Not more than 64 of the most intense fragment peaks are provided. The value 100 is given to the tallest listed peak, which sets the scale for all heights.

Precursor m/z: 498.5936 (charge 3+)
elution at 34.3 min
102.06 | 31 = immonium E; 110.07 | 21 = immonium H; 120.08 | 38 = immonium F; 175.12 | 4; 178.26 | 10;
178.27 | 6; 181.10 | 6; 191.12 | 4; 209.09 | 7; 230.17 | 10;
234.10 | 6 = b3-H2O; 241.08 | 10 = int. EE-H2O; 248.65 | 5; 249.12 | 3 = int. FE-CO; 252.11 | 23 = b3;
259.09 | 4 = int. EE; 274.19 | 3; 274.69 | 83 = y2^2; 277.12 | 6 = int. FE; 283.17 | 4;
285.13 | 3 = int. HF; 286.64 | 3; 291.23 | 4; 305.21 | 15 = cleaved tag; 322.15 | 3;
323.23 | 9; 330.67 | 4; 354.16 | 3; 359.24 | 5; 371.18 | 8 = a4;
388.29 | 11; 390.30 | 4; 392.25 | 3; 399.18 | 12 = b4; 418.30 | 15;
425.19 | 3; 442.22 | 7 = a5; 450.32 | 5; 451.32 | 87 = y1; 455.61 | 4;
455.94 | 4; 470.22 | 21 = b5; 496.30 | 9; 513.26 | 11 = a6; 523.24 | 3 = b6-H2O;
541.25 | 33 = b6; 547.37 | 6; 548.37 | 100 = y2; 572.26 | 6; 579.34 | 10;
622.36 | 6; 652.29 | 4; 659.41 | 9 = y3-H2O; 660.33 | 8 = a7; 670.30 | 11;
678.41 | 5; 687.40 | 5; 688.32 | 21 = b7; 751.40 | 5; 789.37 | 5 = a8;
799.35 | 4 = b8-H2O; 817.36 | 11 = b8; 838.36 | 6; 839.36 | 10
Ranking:
1. GGHFAAFEEPK[TMTpro] 90%
Formula: C63[13C]7H101N15[15N]2O19 | Monoisotopic mass: 1492.7635 Da | Neutral mass: 1492.759 Da | Order not shown by the fragments: G1-H3

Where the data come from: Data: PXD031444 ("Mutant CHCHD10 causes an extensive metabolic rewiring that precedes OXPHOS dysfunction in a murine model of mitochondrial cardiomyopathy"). Taxon: Mus musculus. The sample: material: heart. Protease: trypsin. Note that the data were acquired on Orbitrap Fusion Lumos with HCD fragmentation.